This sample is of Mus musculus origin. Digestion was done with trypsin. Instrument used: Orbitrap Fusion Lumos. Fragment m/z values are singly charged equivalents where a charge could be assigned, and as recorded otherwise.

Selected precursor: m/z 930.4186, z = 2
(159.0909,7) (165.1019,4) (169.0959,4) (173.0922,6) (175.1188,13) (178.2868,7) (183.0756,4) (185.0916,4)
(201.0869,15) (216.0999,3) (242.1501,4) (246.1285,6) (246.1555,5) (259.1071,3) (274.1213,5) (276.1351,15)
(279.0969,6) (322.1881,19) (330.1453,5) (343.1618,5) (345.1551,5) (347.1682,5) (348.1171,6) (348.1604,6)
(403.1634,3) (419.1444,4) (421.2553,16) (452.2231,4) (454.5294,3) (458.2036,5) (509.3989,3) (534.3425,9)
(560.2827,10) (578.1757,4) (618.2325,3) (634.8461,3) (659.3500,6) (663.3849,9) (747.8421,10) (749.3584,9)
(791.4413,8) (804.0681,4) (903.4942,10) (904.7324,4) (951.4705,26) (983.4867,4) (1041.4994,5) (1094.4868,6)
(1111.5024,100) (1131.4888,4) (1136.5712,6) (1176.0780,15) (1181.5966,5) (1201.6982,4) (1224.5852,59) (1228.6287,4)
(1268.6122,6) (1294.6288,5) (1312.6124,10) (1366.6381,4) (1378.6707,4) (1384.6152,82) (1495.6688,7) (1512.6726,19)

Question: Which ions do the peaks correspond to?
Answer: y1 +R = 175.1188 | y2 +F = 322.1881 | y3 +V = 421.2553 | y4 +L = 534.3425 | y5 +E = 663.3849 | y6 +Q = 791.4413 | y7 +C[+57.0215] = 951.4705 | y8 +C[+57.0215] = 1111.5024 | y9 +I = 1224.5852 | y10 +C[+57.0215] = 1384.6152 | y11 +Q = 1512.6726 | b2 +EA = 201.0869 | y11-H2O²⁺ = 747.8421 | b2-H2O = 183.0756 | b3-H2O = 330.1453 | b4-H2O = 458.2036 | b5-H2O = 618.2325 | a2 = 173.0922 | int C[+57.0215]I-CO = 246.1285 | int C[+57.0215]I = 274.1213 | int FQ = 276.1351 | int AFQ = 347.1682

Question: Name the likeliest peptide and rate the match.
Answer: EAFQC[+57.0215]IC[+57.0215]C[+57.0215]QELVFR
Reliability: 0.99
Lower-ranked matches: none

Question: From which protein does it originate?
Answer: E3 ubiquitin-protein ligase UHRF1 (Uhrf1, Q8VDF2), residues 709 to 722.

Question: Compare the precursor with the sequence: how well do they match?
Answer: Theory gives m/z 930.4155; the error is then +3.3 ppm.

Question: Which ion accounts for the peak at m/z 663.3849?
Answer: The ion at m/z 663.3849 is y5, corresponding to the last 5 residues (ELVFR), charge 1+.

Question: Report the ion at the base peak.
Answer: The peak at m/z 1111.5024 belongs to y8, i.e. the last 8 residues (CCQELVFR), charge 1+.